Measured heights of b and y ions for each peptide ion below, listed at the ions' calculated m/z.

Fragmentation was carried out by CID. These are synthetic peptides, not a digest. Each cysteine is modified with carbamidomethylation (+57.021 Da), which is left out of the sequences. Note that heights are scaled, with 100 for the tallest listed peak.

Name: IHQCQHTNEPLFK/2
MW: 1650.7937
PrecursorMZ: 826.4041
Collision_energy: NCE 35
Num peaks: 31
251.150 20 b2
294.181 16 y2
379.209 19 b3
407.265 3 y3
493.259 2 y8++
504.318 89 y4
510.227 2 b8++
539.240 6 b4
557.288 2 y9++
574.749 13 b9++
623.275 22 b10++
633.361 10 y5
637.303 3 y10++
667.298 20 b5
679.817 52 b11++
701.333 42 y11++
747.404 19 y6
753.351 99 b12++
769.862 87 y12++
804.357 27 b6
848.451 30 y7
905.405 11 b7
985.510 38 y8
1019.448 16 b8
1113.569 14 y9
1148.490 100 b9
1245.543 3 b10
1273.599 38 y10
1358.627 17 b11
1401.658 32 y11
1505.695 3 b12

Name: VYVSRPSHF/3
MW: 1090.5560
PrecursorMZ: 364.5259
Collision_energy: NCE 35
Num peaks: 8
166.086 14 y1
263.139 15 b2
303.145 3 y2
351.700 2 b6++
415.219 100 y7++
463.746 50 b8++
487.230 2 y4
496.751 34 y8++

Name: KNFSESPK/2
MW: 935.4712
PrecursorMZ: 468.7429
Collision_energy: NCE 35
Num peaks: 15
147.113 2 y1
243.145 1 b2
244.166 5 y2
331.198 11 y3
347.164 1 b6++
390.214 2 b3
395.690 2 b7++
404.695 3 y7++
460.240 100 y4
547.272 9 y5
606.288 6 b5
693.320 4 b6
694.341 18 y6
790.373 5 b7
808.384 49 y7

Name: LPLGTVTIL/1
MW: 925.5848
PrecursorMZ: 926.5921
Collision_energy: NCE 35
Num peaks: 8
324.228 3 b3
381.250 3 b4
482.297 7 b5
581.366 41 b6
682.413 39 b7
716.455 1 y7
795.497 100 b8
813.508 12 y8

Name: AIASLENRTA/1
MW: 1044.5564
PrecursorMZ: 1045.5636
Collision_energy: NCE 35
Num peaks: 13
343.198 2 b4
347.204 3 y3
456.282 3 b5
461.247 58 y4
585.324 6 b6
590.289 4 y5
699.367 3 b7
703.373 10 y6
790.405 12 y7
855.468 86 b8
861.442 12 y8
956.516 37 b9
974.527 100 y9

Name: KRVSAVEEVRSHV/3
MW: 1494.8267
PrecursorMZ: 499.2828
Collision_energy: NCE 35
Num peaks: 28
249.643 2 y4++
255.145 2 y2
271.674 1 b5++
285.203 2 b2
299.177 13 y5++
321.208 7 b6++
342.177 2 y3
363.698 8 y6++
384.272 3 b3
385.730 6 b7++
428.220 10 y7++
450.251 13 b8++
471.304 8 b4
477.754 26 y8++
513.272 3 y9++
542.341 6 b5
556.788 8 y10++
577.836 8 b10++
597.347 13 y5
606.323 4 y11++
621.352 16 b11++
641.409 17 b6
684.373 72 y12++
689.881 100 b12++
726.389 12 y6
770.452 8 b7
855.432 9 y7
899.495 6 b8

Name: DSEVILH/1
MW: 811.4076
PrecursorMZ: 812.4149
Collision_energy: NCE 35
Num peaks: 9
269.161 29 y2
332.109 17 b3
382.245 21 y3
431.177 62 b4
481.313 14 y4
544.261 100 b5
610.356 4 y5
657.345 57 b6
697.388 29 y6

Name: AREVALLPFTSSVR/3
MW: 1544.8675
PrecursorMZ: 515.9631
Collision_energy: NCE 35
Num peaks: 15
320.692 2 b6++
361.219 2 y3
377.235 22 b7++
397.214 100 y7++
425.761 5 b8++
448.251 4 y4
453.756 4 y8++
499.295 3 b9++
549.299 10 y5
593.335 3 b11++
636.851 1 b12++
640.378 12 b6
696.367 3 y6
753.462 45 b7
793.420 29 y7

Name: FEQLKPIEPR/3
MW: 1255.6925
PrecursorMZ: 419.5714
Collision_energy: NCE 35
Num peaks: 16
175.119 1 y1
272.172 20 y2
277.118 24 b2
306.179 29 y5++
323.682 4 b5++
370.227 10 y6++
401.214 8 y3
405.177 8 b3
426.769 5 y7++
490.798 100 y8++
493.271 3 b8++
514.298 3 y4
518.261 7 b4
555.319 15 y9++
611.351 21 y5
646.356 2 b5

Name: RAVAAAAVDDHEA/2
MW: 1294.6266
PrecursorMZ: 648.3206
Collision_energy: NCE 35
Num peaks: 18
356.156 7 y3
398.251 1 b4
469.288 2 b5
470.746 2 b10++
471.183 14 y4
539.275 40 b11++
540.325 7 b6
586.210 10 y5
603.797 100 b12++
611.362 6 b7
685.279 4 y6
710.431 12 b8
756.316 3 y7
825.458 26 b9
827.353 4 y8
940.485 32 b10
969.427 1 y10
1077.544 4 b11

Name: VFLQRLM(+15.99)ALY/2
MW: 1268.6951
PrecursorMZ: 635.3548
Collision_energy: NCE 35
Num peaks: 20
182.081 2 y1
247.144 8 b2
295.165 10 y2
360.228 3 b3
366.202 7 y3
452.757 3 b7++
488.287 59 b4
512.286 22 y8++
513.238 8 y4
544.818 100 b9++
585.821 4 y9++
626.322 10 y5
644.388 6 b5
757.472 11 b6
782.423 8 y6
904.507 28 b7
910.482 11 y7
975.544 25 b8
1023.566 15 y8
1088.629 9 b9

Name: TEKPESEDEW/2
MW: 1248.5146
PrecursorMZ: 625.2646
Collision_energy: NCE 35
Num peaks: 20
205.097 25 y1
231.098 13 b2
334.140 5 y2
359.193 8 b3
449.167 8 y3
456.245 1 b4
458.698 4 b8++
510.219 9 y8++
523.220 19 b9++
574.741 3 y9++
578.209 5 y4
585.288 22 b5
665.241 9 y5
672.320 7 b6
794.284 2 y6
801.362 19 b7
891.337 57 y7
916.389 31 b8
1019.432 40 y8
1045.432 100 b9

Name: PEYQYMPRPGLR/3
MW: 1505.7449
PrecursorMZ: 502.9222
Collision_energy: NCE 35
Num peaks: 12
175.119 1 y1
227.103 7 b2
348.219 3 y6++
390.166 2 b3
413.739 3 y7++
442.277 2 y4
495.271 9 y8++
518.225 1 b4
559.300 11 y9++
640.832 100 y10++
681.288 2 b5
705.353 33 y11++